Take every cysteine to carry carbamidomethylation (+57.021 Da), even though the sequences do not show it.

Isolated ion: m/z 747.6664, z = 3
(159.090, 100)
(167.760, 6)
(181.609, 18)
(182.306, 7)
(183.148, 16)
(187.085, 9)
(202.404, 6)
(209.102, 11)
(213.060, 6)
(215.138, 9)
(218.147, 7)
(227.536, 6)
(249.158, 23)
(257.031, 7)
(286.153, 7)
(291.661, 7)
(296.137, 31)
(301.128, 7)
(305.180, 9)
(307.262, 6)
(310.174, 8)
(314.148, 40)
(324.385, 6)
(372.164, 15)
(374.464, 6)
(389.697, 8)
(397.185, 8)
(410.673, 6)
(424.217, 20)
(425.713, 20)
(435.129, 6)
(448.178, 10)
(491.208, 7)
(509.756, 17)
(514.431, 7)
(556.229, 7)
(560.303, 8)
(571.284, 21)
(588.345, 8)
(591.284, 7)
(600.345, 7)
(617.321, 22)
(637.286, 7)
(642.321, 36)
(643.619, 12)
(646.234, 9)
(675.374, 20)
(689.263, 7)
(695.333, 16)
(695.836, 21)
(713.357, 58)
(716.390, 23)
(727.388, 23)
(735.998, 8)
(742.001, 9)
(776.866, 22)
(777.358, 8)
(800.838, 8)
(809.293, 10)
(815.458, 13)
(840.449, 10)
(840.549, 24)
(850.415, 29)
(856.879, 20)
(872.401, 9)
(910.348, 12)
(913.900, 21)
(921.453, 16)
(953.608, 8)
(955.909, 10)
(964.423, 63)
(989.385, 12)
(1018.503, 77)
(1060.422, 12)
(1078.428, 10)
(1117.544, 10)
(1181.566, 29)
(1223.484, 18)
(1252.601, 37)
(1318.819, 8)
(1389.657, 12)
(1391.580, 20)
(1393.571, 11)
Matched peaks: 159.090 (imm W), 1018.503 (y10), 964.423 (y17(2+)), 713.357 (y7), 314.148 (b2), 1252.601 (y12), 642.321 (y6), 296.137 (b2-H2O), 850.415 (y8), 1181.566 (y11), 776.866 (y14(2+)), 571.284 (y5), 913.900 (y16(2+)), 695.836 (y13(2+) M+1), 1391.580 (b11), 424.217 (y4), 856.879 (y15(2+)), 425.713 (y8(2+)), 1223.484 (b9), 509.756 (y10(2+)), 695.333 (y13(2+)), 921.453 (y9), 372.164 (int(YHA)), 1060.422 (b8), 1389.657 (y13), 989.385 (b7), 209.102 (int(HA)), 955.909 (y17-NH3(2+)), 397.185 (b3-H2O), 310.174 (y2), 591.284 (y11(2+)), 286.153 (a2), 301.128 (int(YH)), 689.263 (b5)
Hits:
1. [Formyl]-VWTNCYHAYPAHAAFGGYK | likely

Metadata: For digestion, trypsin was used. Fragmentation was carried out by HCD, with Orbitrap Fusion Lumos as the instrument.